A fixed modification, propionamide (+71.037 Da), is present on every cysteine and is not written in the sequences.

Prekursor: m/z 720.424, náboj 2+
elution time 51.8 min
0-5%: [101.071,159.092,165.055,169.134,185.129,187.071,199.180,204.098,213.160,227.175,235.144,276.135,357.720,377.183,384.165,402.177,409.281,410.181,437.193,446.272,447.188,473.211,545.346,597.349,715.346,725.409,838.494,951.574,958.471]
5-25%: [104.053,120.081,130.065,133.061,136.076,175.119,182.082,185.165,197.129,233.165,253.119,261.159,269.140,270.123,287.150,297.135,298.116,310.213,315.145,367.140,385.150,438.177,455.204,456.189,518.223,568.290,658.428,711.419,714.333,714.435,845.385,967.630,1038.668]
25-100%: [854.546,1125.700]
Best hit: QWSAIPVIVLSAR (prob. 99%)
Modifications: none; Calculated mass: 1438.8296 Da; Bonds covered: 8 of 12; Observed mass: 1438.833 Da; Order taken from the database: Q1-W2, P6-V7, L10-A12
Matched peaks:
101.071	a1
159.092	imm. W
169.134	internal-PV-CO
175.119	y1
185.129	internal-AI
185.165	internal-VI-CO
197.129	internal-PV
213.160	internal-VI
287.150	a2
297.135	b2-H2O
298.116	b2-NH3
310.213	internal-IPV
315.145	b2
384.165	b3-H2O
385.150	b3-NH3
402.177	b3
409.281	internal-PVIV
446.272	y4
455.204	b4-H2O
456.189	b4-NH3
473.211	b4
545.346	y5
568.290	b5-H2O
658.428	y6
711.419	p-H2O²⁺
854.546	y8
967.630	y9
1038.668	y10
1125.700	y11

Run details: Digestion protease: trypsin. Spectra were acquired on Q Exactive.